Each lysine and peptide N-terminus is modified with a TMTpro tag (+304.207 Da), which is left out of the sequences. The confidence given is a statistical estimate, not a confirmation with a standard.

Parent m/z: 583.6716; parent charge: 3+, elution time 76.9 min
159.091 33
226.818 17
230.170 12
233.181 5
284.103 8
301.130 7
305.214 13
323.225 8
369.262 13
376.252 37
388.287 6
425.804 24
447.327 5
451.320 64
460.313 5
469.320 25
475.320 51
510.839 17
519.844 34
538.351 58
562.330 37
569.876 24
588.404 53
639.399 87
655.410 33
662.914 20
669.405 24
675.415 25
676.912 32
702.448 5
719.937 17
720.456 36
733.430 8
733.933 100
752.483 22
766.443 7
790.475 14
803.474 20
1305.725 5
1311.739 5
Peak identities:
- 451.320: y1 +K
- 655.410: y3 +GF
- 376.252: b1 +A
- 562.330: b2 +W
- 675.415: b3 +I
- 803.474: b4 +Q
- 766.443: y4-17
- 159.091: W immonium
- 305.214: cleaved tag
Sequences that fit: {"AWIQYQGFK": "firm"}
Mods: only the fixed ones | Formula: C72[13C]14H127N15[15N]4O19 | Precursor error: +1.3 ppm | Bond coverage: 6 of 8 | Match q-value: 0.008 | Neutral mass: 1747.993 Da | Stretches of unproven order: Y5-Q6, G7-F8

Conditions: The protease here was trypsin. Instrument used: Orbitrap Fusion Lumos.